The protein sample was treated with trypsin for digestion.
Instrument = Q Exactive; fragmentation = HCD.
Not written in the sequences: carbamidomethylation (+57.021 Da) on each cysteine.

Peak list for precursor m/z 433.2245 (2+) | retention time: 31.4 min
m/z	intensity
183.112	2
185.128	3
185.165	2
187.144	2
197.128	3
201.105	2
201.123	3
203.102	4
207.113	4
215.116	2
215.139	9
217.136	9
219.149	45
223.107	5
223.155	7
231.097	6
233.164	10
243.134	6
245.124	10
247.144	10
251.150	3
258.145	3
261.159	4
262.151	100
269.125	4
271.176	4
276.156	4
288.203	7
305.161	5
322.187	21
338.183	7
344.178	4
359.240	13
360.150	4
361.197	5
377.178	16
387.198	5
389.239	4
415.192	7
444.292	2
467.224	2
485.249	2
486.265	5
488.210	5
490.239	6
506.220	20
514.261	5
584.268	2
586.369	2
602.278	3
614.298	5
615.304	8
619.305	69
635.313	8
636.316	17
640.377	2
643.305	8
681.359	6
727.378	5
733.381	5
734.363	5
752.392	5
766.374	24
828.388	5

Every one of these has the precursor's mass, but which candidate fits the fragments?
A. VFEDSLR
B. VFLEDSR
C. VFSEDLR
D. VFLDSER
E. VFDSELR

VFLEDSR (B). Looking at matched b and y ions, we get 4 for A, 6 for B, 4 for C, 4 for D and 4 for E.

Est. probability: 0.99
Identified fragments: 262.15 is y2 | 377.18 is y3 | 506.22 is y4 | 619.31 is y5 | 766.37 is y6 | 247.14 is b2 | 245.12 is y2-NH3 | 360.15 is y3-NH3 | 488.21 is y4-H2O | 602.28 is y5-NH3 | 219.15 is a2 | 215.14 is int LE-CO | 233.16 is int FL-CO | 243.13 is int LE | 261.16 is int FL
Another precursor seems to contribute: EREVEANIALR, charge 3, m/z 433.91; its peaks: 288.20 is y2 | 359.24 is y3 | 415.19 is b3 | 514.26 is b4 | 586.37 is y5 | 643.31 is b5 | 828.39 is b7